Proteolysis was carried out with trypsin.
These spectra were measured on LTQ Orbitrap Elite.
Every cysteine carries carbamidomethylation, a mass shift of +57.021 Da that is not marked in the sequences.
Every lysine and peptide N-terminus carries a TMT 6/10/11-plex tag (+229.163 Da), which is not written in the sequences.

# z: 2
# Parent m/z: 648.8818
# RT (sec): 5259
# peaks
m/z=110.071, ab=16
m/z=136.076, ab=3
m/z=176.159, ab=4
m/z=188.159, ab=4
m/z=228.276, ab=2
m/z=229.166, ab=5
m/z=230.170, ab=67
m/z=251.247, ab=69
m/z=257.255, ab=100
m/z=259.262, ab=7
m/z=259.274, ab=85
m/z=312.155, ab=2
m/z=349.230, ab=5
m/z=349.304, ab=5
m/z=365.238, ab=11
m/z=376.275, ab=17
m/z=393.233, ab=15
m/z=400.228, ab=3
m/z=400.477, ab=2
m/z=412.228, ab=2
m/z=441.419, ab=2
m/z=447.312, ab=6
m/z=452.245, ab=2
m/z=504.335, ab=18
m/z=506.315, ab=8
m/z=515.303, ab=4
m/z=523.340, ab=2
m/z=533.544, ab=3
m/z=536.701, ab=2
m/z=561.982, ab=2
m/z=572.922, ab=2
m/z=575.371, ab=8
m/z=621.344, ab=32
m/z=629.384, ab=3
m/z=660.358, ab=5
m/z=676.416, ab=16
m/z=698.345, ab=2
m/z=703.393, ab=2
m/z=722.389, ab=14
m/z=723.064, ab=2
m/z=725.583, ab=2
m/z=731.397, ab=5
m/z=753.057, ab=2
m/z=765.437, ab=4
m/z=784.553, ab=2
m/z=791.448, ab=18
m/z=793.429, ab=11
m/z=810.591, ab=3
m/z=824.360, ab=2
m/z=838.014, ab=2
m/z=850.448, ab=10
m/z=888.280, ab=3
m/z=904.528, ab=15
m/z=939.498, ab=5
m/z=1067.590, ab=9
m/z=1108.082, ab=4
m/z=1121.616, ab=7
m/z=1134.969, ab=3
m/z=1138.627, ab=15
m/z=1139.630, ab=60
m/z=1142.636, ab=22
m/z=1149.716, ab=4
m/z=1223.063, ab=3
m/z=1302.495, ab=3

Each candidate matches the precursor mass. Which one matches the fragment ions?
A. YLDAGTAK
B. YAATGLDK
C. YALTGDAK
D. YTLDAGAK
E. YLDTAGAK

Answer E: YLDTAGAK. Tally of matched b and y ions: 9 for A, 3 for B, 5 for C, 9 for D and 13 for E.

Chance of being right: 0.99
Annotation:
376.28  y1
447.31  y2
504.34  y3
575.37  y4
676.42  y5
791.45  y6
904.53  y7
393.23  b1
506.32  b2
621.34  b3
722.39  b4
793.43  b5
850.45  b6
365.24  a1
765.44  a5
136.08  Y immonium
230.17  cleaved tag